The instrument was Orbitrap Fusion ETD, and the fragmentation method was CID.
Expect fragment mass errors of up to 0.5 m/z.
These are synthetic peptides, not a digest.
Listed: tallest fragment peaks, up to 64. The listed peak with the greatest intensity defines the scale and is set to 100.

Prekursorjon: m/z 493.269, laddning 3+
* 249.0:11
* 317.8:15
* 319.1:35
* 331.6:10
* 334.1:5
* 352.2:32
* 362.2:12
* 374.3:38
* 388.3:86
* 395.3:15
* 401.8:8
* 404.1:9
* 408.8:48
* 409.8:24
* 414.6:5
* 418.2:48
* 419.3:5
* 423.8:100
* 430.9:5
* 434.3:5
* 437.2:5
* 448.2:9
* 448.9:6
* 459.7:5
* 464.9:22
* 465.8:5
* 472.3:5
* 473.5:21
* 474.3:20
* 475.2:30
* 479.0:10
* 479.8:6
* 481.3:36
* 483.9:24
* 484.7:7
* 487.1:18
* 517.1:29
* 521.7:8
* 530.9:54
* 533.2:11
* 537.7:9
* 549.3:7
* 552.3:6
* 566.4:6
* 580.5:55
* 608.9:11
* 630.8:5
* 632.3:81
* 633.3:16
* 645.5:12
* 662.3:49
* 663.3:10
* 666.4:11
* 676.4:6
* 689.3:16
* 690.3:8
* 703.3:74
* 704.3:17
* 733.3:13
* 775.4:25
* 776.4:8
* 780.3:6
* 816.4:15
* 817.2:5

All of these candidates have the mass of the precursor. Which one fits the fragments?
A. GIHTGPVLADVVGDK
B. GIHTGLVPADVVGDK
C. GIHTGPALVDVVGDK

A, sequence GIHTGPVLADVVGDK.

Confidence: highly likely, 90%
Annotation:
| m/z | ion |
|---|---|
| 319.1 | y3 |
| 331.6 | b7++ |
| 352.2 | y7++ |
| 388.3 | b8++ |
| 408.8 | y8++ |
| 418.2 | y4 |
| 419.3 | y4 13C |
| 423.8 | b9++ |
| 448.2 | b5-H2O |
| 481.3 | b10++ |
| 521.7 | b11-H2O++ |
| 530.9 | b11++ |
| 580.5 | b12++ |
| 608.9 | b13++ |
| 632.3 | y6 |
| 633.3 | y6 13C |
| 662.3 | b7 |
| 663.3 | b7 13C |
| 666.4 | b14++ |
| 703.3 | y7 |
| 704.3 | y7 13C |
| 775.4 | b8 |
| 776.4 | b8 13C |
| 816.4 | y8 |
| 817.2 | y8 13C |